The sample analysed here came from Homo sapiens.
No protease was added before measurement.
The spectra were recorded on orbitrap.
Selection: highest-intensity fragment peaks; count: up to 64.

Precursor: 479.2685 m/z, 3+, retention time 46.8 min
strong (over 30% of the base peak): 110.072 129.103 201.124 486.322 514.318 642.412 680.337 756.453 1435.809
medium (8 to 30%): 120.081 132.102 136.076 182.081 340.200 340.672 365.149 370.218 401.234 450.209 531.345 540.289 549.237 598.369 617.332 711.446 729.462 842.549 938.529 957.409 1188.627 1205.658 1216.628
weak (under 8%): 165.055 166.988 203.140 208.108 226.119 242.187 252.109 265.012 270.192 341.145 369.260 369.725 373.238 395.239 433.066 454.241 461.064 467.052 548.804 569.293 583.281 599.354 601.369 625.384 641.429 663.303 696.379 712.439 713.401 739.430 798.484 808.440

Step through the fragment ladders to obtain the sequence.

With m/z 479.2685 and charge 3+, the precursor has a neutral mass of 1434.784 Da.

The y ladder begins at 19.018 (water plus a proton) and is read from the C-terminus:
y1 132.102: +113.084 = L/I
y2 203.140: +71.038 = A
y3 340.200: +137.060 = H
y4 454.241: +114.041 = N
y5 583.281: +129.040 = E
y6 680.337: +97.056 = P
From the last y ion to the intact peptide (MH+): 755.45 = unidentified residues

b series read N-terminus first; origin at a proton (1.007):
b2 270.192: +269.185 = a gap that could be L/I + R
b3 401.234: +131.042 = M
b4 514.318: +113.084 = L/I
b5 642.412: +128.094 = K
b6 756.453: +114.041 = N

These singly charged ions give only part of the sequence: (269.185 Da)MLKNPENHAL. Mass does not tell L from I, so L stands for either.

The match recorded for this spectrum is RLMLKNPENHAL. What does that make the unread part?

269.185 = RL (calculated 269.185)
The peptide's calculated mass is 1434.777 Da.

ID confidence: very strong
Annotated peaks: 132.102: y1, 203.140: y2, 340.200: y3, 454.241: y4, 583.281: y5, 680.337: y6, 340.672: y6++, 270.192: b2, 401.234: b3, 201.124: b3++, 514.318: b4, 642.412: b5, 756.453: b6, 548.804: b9++, 617.332: b10++, 663.303: y6-NH3, 625.384: b5-NH3, 739.430: b6-NH3, 369.725: b6-H2O++, 370.218: b6-NH3++, 540.289: b9-NH3++, 1216.628: b10-NH3, 373.238: a3, 486.322: a4, 242.187: LK internal, 252.109: NH internal, 341.145: NPE internal, 110.072: imm. H